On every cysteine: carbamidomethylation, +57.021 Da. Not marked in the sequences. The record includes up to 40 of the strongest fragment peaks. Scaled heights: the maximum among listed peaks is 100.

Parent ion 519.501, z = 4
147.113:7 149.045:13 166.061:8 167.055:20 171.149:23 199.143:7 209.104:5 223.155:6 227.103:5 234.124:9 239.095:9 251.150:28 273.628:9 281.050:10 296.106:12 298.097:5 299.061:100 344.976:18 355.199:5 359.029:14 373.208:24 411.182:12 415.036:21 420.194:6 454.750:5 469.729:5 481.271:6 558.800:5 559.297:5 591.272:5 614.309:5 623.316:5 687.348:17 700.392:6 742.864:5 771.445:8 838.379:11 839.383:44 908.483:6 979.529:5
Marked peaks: y1 = 147.113; y3 = 373.208; y6 = 700.392; y7 = 771.445; y8 = 908.483; y8^2+ = 454.750; y9 = 979.529; y10^2+ = 558.800; y11^2+ = 623.316; y13^2+ = 687.348; b2 = 251.150; b3 = 411.182; y3-18 = 355.199; y9-18^2+ = 481.271; y11-18^2+ = 614.309; y14-17^2+ = 742.864; a2 = 223.155; y10^2+ 13C = 559.297
Sequence: LHCYQGAEHAHAAQKPEK (prob. 99%)
Chemical formula: C89H135N29O27S
Calculated mass: 2073.9803 Da
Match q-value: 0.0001
Residues whose order the peaks leave open: L1-H2, Y4-Q5, G6-A7, A13-K15, P16-E17

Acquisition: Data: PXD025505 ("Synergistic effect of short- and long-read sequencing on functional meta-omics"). Conditions of this sample: organism: human gut metagenome; material: feces; clinical group: healthy; extract: protein fraction from sequential DNA/RNA/protein extraction, in-gel tryptic digest. Digestion: trypsin. Data acquired on Q Exactive HF.